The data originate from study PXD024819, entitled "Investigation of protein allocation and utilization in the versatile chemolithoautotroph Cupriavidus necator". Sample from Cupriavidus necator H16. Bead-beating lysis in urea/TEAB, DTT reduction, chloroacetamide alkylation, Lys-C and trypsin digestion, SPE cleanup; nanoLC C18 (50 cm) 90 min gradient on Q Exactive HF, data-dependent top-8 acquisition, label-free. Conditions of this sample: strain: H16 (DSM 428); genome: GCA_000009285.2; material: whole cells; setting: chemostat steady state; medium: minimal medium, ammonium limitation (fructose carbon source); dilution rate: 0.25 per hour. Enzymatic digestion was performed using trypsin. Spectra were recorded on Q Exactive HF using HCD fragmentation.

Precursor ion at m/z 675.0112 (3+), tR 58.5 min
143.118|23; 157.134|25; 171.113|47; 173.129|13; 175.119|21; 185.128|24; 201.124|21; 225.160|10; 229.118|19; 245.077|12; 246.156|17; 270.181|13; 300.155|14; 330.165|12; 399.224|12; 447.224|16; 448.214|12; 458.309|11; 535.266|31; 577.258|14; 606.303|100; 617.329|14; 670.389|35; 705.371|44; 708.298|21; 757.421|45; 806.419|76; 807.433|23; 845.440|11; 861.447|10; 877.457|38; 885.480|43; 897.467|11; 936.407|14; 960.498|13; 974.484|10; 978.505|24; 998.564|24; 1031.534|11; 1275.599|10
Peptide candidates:
#1 VAVEFALDEATATVAC(+57.02)TVR (confidence 0.99)
Modifications: carbamidomethylation on C16 | Theoretical neutral mass: 2022.0092 Da | Explained intensity: 68% | Bond coverage: 13 of 18 | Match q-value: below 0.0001 | Protein match: Cyclic pyranopterin monophosphate synthase (moaC, Q0KE68) | Position in protein: 84-102 | Protein's organism: Cupriavidus necator | Neutral mass: 2022.012 Da
Peak annotations: a2 (143.118), internal AL-CO (157.134), b2 (171.113), internal TV-CO (173.129), y1 (175.119), internal AL (185.128), internal TV (201.124), internal VE (229.118), internal DE (245.077), b3 (270.181), internal AVE (300.155), b4 (399.224), internal AVEF (447.224), y4 (535.266), y5 (606.303), b6 (617.329), y6 (705.371), y7 (806.419), b8 (845.440), y8 (877.457), y9-H2O (960.498), b9 (974.484), y9 (978.505), y10-H2O (1031.534), y12-H2O (1275.599)